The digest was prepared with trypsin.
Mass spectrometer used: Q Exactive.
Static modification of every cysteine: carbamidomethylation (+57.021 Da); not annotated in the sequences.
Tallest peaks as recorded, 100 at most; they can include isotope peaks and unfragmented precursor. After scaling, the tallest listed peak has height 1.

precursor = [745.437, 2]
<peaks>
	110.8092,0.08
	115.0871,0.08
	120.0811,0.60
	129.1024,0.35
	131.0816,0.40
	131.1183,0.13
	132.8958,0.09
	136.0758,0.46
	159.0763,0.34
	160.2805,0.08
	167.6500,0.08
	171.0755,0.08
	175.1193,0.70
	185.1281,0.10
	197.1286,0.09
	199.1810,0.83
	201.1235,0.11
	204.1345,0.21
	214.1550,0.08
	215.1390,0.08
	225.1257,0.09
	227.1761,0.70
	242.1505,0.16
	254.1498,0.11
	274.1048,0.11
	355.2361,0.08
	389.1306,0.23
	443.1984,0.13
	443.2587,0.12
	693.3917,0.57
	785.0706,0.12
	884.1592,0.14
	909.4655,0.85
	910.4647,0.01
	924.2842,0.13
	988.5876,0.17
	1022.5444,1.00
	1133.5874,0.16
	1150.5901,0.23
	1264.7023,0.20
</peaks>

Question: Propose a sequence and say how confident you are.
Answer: LLLQLTDYLLER (99%)

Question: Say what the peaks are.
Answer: y8 (1022.5444), y7 (909.4655), a2 (199.1810), b2 (227.1761), y1 (175.1193), y5 (693.3917), imm. Y (136.0758), y9 (1150.5901), LQ internal (242.1505), y9-NH3 (1133.5874), LT-H2O internal (197.1286), LT internal (215.1390), LQ-CO internal (214.1550), LLQ internal (355.2361), y7 M+1 (910.4647)

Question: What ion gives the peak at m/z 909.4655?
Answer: For m/z 909.4655, the assignment is y7: the last 7 residues (TDYLLER), charge 1+.

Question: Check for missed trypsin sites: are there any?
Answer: No site was missed.

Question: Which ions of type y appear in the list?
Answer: y1, y5, y7, y8 and y9.

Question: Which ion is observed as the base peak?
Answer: The ion at m/z 1022.5444 is y8, corresponding to the last 8 residues (LTDYLLER), charge 1+.